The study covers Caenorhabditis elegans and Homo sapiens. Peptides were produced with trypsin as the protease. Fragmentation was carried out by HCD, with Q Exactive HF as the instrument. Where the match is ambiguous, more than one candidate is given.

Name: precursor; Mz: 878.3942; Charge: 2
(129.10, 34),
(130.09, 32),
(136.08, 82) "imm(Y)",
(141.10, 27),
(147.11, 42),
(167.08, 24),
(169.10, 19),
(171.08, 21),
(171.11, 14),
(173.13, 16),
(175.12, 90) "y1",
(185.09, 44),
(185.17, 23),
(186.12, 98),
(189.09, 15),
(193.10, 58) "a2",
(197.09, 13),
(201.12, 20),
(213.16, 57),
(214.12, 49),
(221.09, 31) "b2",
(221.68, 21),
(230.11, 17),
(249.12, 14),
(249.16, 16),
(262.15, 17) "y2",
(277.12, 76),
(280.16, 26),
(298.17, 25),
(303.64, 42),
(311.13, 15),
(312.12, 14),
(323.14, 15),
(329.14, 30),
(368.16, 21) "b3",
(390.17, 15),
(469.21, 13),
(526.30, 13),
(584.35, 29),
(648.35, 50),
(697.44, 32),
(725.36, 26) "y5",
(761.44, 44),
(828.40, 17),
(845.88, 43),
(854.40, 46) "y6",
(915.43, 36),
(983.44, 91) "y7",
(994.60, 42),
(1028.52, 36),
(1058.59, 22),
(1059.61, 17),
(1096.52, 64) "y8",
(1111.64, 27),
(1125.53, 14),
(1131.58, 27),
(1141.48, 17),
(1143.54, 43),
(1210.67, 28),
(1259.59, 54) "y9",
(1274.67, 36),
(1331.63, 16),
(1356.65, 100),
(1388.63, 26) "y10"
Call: GYFEYIEENK[Carboxymethyl]YSR
Estimated confidence: likely
Next best: none in contention
Measured neutral mass: 1754.774 Da